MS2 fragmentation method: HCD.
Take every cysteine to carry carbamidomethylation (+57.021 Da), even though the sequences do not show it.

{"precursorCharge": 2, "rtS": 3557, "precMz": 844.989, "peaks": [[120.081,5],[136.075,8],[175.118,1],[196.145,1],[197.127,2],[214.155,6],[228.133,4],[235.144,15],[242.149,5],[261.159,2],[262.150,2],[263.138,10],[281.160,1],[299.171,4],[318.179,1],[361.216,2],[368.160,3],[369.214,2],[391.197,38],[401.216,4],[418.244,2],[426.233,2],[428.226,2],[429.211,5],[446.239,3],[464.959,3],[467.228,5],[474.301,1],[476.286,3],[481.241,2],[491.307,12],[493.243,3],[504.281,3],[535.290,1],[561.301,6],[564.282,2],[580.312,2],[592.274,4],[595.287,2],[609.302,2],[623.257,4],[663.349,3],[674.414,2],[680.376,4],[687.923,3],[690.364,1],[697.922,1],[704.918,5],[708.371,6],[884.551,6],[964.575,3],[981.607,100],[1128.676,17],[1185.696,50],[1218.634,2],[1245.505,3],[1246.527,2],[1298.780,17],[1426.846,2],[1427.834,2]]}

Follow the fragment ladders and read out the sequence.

Precursor m/z 844.989 at 2+ works out to 1687.963 Da neutral mass.

In the y series, reading runs from the C-terminus and begins at water plus a proton (19.018):
y1 175.118: +156.100 = R
y2 262.150: +87.032 = S
y3 361.216: +99.066 = V
y4 474.301: +113.085 = L/I
y6 674.414: +200.113 = tentatively L/I + S, or T + V, order unknown
y8 884.551: +210.137 = tentatively L/I + P, order unknown
y9 981.607: +97.056 = P
y10 1128.676: +147.069 = F
y11 1185.696: +57.020 = G
y12 1298.780: +113.084 = L/I
y13 1426.846: +128.066 = Q
Step from the last y ion to MH+: 262.12 = tentatively V + Y, order unknown

The b ladder begins at 1.007 (a proton) and is read from the N-terminus:
b2 263.138: +262.131 = tentatively V + Y, order unknown
b3 391.197: +128.059 = Q
b4 504.281: +113.084 = L/I
b5 561.301: +57.020 = G
b6 708.371: +147.070 = F
b? 1427.834: +719.463 = a gap of unknown composition
The last b ion falls 243.13 short of MH+ minus water, which corresponds to tentatively D + K, or R + S, order unknown

These steps get as far as [gap 262.131]QLGFP[gap 210.137][gap 200.113]LVSR, leaving the gaps open. Each L may be isoleucine.

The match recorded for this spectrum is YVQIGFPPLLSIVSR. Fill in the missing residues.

YV accounts for the 262.131 gap (calc. 262.132).
PL accounts for the 210.137 gap (calc. 210.137).
LS accounts for the 200.113 gap (calc. 200.116).
Its calculated mass is 1687.966 Da, and the precursor gives 1687.963.

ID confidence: 99%
Fragment matches: 175.118 is y1 | 262.150 is y2 | 361.216 is y3 | 474.301 is y4 | 674.414 is y6 | 884.551 is y8 | 981.607 is y9 | 491.307 is y9++ | 1128.676 is y10 | 1185.696 is y11 | 1298.780 is y12 | 1426.846 is y13 | 263.138 is b2 | 391.197 is b3 | 504.281 is b4 | 561.301 is b5 | 708.371 is b6 | 1427.834 is b13 | 964.575 is y9-NH3 | 704.918 is y13-H2O++ | 690.364 is b6-H2O | 235.144 is a2 | 476.286 is a4 | 680.376 is a6 | 214.155 is int. QI-CO | 228.133 is int. VQ | 242.149 is int. QI | 299.171 is int. QIG | 318.179 is int. IGF | 446.239 is int. QIGF | 120.081 is imm(F) | 136.075 is imm(Y)